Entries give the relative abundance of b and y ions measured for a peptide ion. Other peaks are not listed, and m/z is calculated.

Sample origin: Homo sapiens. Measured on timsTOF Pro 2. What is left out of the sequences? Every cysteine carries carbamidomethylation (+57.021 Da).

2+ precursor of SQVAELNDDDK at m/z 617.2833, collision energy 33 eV
216.098[91.7] = b2
315.166[44.2] = b3
377.167[19.2] = y3
386.203[35.8] = b4
492.194[73.3] = y4
606.237[95.8] = y5
719.321[50.0] = y6
848.363[52.5] = y7
919.400[100.0] = y8
1018.469[67.5] = y9

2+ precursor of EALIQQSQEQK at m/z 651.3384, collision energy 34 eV
201.087[35.8] = b2
275.171[31.7] = y2
314.171[100.0] = b3
404.214[33.3] = y3
427.255[30.9] = b4
532.273[17.9] = y4
555.314[9.8] = b5
619.305[58.5] = y5
683.372[18.7] = b6
747.363[35.0] = y6
875.422[43.1] = y7
988.506[39.0] = y8

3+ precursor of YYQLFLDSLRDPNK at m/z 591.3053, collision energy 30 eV
261.156[78.0] = y2
358.208[76.3] = y3
455.193[39.0] = b3
472.743[42.4] = y8++
473.235[47.5] = y4
529.285[88.1] = y9++
602.820[54.2] = y10++
659.362[84.8] = y11++
723.391[100.0] = y12++
804.923[64.4] = y13++
829.453[40.7] = y7
944.480[18.6] = y8
1057.564[79.6] = y9

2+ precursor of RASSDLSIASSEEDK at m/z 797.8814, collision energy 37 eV
391.182[23.4] = y3
517.237[100.0] = b5
607.257[61.7] = y5
630.321[51.1] = b6
694.289[21.3] = y6
717.353[74.5] = b7
765.326[83.0] = y7
830.437[53.2] = b8
901.474[78.7] = b9
988.506[21.3] = b10
1075.538[23.4] = b11

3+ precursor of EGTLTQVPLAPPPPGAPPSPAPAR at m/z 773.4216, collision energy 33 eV
343.209[20.4] = y3
348.195[24.4] = y7++
396.722[91.1] = y8++
401.203[13.4] = b4
414.246[16.9] = y4
502.251[19.9] = b5
511.299[23.4] = y5
557.804[76.1] = y12++
598.331[6.0] = y6
606.330[37.8] = y13++
630.309[18.9] = b6
654.857[100.0] = y14++
690.375[24.9] = y15++
695.383[14.9] = y7
729.378[45.3] = b7
792.436[13.9] = y8
795.444[11.4] = y17++
826.430[18.9] = b8
920.495[16.4] = y10
959.531[18.4] = y20++
1010.552[27.9] = b10
1017.548[16.9] = y11
1066.597[12.4] = y22++
1107.604[11.4] = b11
1114.600[5.5] = y12
1211.653[5.0] = y13

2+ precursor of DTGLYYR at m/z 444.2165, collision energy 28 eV
217.082[14.5] = b2
274.103[5.3] = b3
338.182[14.2] = y2
501.246[15.5] = y3
614.330[15.0] = y4
671.351[100.0] = y5
772.399[14.7] = y6

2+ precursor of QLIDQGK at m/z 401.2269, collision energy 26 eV
204.134[14.6] = y2
242.150[16.1] = b2
332.193[23.3] = y3
447.220[60.5] = y4
470.261[10.6] = b4
560.304[100.0] = y5
598.320[6.8] = b5
655.341[8.1] = b6
673.388[16.1] = y6

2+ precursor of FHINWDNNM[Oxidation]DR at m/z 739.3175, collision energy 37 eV
285.135[80.3] = b2
398.219[100.0] = b3
437.181[44.7] = y3
512.262[54.0] = b4
665.267[32.9] = y5
966.373[13.2] = y7
1080.416[15.8] = y8
1193.500[59.2] = y9

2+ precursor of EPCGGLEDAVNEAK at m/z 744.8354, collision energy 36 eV
227.103[58.2] = b2
347.193[58.2] = y3
461.235[61.2] = y4
501.176[56.7] = b5
560.304[35.8] = y5
631.341[34.3] = y6
746.368[100.0] = y7
875.411[73.1] = y8
988.495[16.4] = y9
1045.516[91.1] = y10
1102.537[35.8] = y11

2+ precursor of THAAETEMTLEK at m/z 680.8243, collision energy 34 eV
239.114[100.0] = b2
276.155[54.4] = y2
310.151[63.2] = b3
381.188[54.4] = b4
389.239[38.2] = y3
490.287[41.2] = y4
510.231[64.7] = b5
621.328[52.9] = y5
740.321[63.2] = b7
851.418[42.7] = y7
871.361[41.2] = b8
972.409[32.3] = b9
1051.498[14.7] = y9
1122.535[30.9] = y10

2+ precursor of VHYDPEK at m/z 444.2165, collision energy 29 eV
237.135[31.2] = b2
276.155[69.8] = y2
373.208[100.0] = y3
400.198[39.6] = b3
488.235[57.3] = y4
515.225[55.2] = b4
612.278[11.5] = b5
651.298[52.1] = y5
741.320[25.0] = b6
788.357[22.9] = y6